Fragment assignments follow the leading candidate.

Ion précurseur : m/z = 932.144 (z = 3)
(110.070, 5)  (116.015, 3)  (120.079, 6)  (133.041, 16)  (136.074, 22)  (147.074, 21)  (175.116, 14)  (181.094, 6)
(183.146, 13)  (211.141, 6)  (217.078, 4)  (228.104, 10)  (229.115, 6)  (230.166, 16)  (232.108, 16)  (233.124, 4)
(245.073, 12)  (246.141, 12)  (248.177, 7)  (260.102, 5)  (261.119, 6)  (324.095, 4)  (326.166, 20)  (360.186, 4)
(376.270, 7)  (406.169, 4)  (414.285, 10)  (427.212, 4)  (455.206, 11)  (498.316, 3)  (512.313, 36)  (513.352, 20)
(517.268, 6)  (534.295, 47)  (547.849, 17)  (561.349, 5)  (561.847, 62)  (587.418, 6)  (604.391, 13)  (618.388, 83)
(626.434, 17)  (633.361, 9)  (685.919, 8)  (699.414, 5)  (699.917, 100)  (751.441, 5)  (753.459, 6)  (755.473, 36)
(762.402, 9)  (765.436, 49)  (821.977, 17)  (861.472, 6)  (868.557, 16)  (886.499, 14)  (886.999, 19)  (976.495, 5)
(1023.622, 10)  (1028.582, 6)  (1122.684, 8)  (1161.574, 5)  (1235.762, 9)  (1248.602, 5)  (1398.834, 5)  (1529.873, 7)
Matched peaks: 147.074 y1; 246.141 y2; 406.169 y3; 587.418 b1; 1023.622 b5; 512.313 b5²⁺; 1122.684 b6; 561.847 b6²⁺; 1235.762 b7; 618.388 b7²⁺; 1398.834 b8; 699.917 b8²⁺; 1529.873 b9; 765.436 b9²⁺; 821.977 b10²⁺; 886.499 b11²⁺; 229.115 y2-NH3; 183.146 PI-CO internal; 211.141 PI internal; 217.078 DE-CO internal; 232.108 C[+57.0215]V-CO internal; 245.073 DE internal; 260.102 C[+57.0215]V internal; 324.095 YC[+57.0215] internal; 326.166 PID internal; 455.206 EPID internal; 110.070 immonium H; 133.041 immonium C(cam); 136.074 immonium Y; 230.166 tag ion; 886.999 b11²⁺ iso1
Sequences that fit:
  [+229.1629]-K[+229.1629]HGLEVIYMIEPIDEYC[+57.0215]VQ [99%]
Modifications: a TMT 6/10/11-plex tag on the N-terminus, a TMT 6/10/11-plex tag on K1 and carbamidomethylation on C17 | Molecular formula: C121[13C]8H202N26[15N]2O36S2 | Calculated mass: 2793.4487 Da | Protein: Heat shock protein HSP 90-alpha (Hsp90aa1, P07901) | Position in protein: 514-532 | Species: Mus musculus | Neutral mass: 2793.410 Da | Termini: one end was not made by the enzyme | Stretches of unproven order: H2-E5, P12-Y16

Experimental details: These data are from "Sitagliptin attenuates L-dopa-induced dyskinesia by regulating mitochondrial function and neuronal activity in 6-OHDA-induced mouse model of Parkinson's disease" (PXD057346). Taxon: Mus musculus. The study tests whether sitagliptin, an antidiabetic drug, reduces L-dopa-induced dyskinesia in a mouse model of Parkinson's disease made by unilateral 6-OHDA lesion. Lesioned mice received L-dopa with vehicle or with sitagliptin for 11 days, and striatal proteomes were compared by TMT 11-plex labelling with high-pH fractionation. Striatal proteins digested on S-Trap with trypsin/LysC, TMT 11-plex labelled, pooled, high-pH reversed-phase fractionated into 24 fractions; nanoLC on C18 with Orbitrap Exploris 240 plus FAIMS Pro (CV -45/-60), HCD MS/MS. Recorded for this sample: run type: fraction series; material: striatum; mixed conditions: vehicle + L-dopa and sitagliptin + L-dopa; fraction: fraction 11. The sample was digested using trypsin. Fragmentation: HCD; instrument: Orbitrap Exploris 240.